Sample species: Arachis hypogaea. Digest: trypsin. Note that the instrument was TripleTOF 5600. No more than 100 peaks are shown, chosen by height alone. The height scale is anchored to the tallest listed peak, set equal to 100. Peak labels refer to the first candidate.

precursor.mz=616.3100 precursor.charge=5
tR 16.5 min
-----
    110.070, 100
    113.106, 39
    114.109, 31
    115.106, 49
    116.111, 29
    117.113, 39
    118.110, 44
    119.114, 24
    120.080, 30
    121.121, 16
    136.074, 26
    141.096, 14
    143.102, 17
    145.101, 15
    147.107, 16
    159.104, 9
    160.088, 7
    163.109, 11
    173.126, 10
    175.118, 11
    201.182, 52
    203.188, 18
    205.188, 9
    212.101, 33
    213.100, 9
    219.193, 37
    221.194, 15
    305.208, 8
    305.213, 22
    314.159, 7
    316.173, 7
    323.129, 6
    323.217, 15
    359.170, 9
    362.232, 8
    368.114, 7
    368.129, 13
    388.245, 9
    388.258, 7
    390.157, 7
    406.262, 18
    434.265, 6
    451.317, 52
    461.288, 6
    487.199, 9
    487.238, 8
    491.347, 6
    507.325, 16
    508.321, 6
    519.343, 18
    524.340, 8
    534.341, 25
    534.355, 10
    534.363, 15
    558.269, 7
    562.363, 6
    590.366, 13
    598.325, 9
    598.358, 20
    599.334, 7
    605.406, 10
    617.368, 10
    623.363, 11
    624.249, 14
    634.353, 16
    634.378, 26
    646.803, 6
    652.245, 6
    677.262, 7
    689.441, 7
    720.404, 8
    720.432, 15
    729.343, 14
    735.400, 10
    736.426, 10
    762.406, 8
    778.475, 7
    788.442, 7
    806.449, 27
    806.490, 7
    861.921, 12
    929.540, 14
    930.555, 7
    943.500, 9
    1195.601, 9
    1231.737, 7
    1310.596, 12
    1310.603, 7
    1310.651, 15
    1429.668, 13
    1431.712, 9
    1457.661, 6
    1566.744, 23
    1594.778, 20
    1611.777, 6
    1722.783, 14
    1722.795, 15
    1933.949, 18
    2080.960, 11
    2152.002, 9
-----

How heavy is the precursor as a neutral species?
Evaluating 5 × (m/z − 1.00728) gives 3076.514 Da.

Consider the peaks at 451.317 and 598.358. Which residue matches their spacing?
Observed 147.041, residue mass 147.035, matched to methionine (M) with oxidation.

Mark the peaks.
110.070  imm(H)
451.317  y1
115.106  reporter
118.110  reporter
117.113  reporter
113.106  reporter
114.109  reporter
116.111  reporter
806.449  b5
634.378  b3
119.114  reporter
305.213  intact tag
1594.778  b11
598.358  y2
406.262  b1
519.343  b2
121.121  reporter
1310.651  b9
1722.795  b12
729.343  b10^2+
861.921  b12^2+
2080.960  b15
534.355  y2-CH4SO
2152.002  b16
359.170  int PNF
1195.601  b8
943.500  b6
788.442  b5-H2O
558.269  int PNFAGA
491.347  a2
646.803  b9-H2O^2+

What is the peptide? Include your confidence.
[+304.2054]-TLDTAHHDDFHQPNFAGASIM[+15.9949]K[+304.2054]
Estimated probability: 0.99

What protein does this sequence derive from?
Phospholipase D (plda2, Q2HWT8), residues 374 to 395 (other genes whose proteins hold it: 1).

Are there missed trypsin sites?
No, none.

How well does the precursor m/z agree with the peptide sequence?
The computed m/z is 616.3130; the error is therefore -4.9 ppm.

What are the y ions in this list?
y1 and y2.